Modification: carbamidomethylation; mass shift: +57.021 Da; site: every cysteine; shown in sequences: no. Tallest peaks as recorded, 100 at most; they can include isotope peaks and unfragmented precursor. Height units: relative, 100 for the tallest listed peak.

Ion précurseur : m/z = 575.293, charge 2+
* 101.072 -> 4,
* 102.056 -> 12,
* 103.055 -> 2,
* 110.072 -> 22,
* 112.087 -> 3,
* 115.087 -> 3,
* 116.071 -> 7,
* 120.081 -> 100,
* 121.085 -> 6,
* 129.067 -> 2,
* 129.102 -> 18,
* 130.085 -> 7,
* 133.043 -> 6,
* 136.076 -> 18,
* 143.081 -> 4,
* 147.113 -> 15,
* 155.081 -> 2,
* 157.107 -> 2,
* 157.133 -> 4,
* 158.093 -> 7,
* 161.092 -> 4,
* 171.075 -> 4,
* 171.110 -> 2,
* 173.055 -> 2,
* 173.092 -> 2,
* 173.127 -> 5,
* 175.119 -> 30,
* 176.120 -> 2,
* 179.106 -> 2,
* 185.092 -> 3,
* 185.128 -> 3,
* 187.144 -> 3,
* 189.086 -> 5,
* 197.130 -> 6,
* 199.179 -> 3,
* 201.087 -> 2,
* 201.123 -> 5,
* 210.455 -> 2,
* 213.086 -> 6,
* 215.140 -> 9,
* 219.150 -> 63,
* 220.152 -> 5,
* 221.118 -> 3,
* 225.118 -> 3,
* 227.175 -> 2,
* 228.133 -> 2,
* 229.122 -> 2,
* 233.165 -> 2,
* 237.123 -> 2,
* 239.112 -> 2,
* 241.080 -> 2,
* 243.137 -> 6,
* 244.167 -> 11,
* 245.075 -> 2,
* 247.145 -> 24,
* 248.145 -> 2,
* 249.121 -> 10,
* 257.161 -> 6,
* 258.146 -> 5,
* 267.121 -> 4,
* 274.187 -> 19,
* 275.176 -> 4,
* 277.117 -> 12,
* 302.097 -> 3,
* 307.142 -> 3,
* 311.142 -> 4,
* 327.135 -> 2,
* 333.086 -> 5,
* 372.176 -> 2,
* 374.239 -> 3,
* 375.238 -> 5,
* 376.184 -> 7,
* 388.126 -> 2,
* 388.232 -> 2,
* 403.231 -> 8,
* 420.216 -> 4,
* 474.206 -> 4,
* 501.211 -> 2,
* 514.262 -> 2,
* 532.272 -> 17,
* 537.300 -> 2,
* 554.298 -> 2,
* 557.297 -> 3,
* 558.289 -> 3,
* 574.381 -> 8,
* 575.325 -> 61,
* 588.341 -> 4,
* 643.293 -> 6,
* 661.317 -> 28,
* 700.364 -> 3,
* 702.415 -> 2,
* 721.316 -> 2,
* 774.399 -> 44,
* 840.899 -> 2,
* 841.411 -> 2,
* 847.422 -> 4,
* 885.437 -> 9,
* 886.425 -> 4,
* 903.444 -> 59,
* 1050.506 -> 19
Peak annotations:
175.119: y(1) +R
274.187: y(2) +V
403.231: y(3) +E
532.272: y(4) +E
661.317: y(5) +E
774.399: y(6) +L
903.444: y(7) +E
1050.506: y(8) +F
247.145: b(2) +VF
376.184: b(3) +E
157.107: y(1)-H2O
158.093: y(1)-NH3
257.161: y(2)-NH3
514.262: y(4)-H2O
885.437: y(7)-H2O
886.425: y(7)-NH3
219.150: a(2)
215.140: EL-CO internal
243.137: EL internal
249.121: FE-CO internal
277.117: FE internal
372.176: ELE internal
102.056: imm. E
112.087: imm. R-NH3
120.081: imm. F
121.085: imm. F 13C
220.152: a(2) 13C
Assignment: VFELEEEVR [0.99]
PTMs: none | Chemical formula: C51H80N12O18 | Explained intensity: 58% | From protein: WD repeat-containing protein 18 (Wdr18, Q499N3) | Order not fixed by the main ion series: none

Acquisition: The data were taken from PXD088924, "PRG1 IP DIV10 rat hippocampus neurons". Biological source: Rattus norvegicus. Proteolysis was carried out with trypsin. MS instrument: Q Exactive HF-X. Peaks come from MaxQuant's processed lists, in which most multiply charged fragments are given as 1+.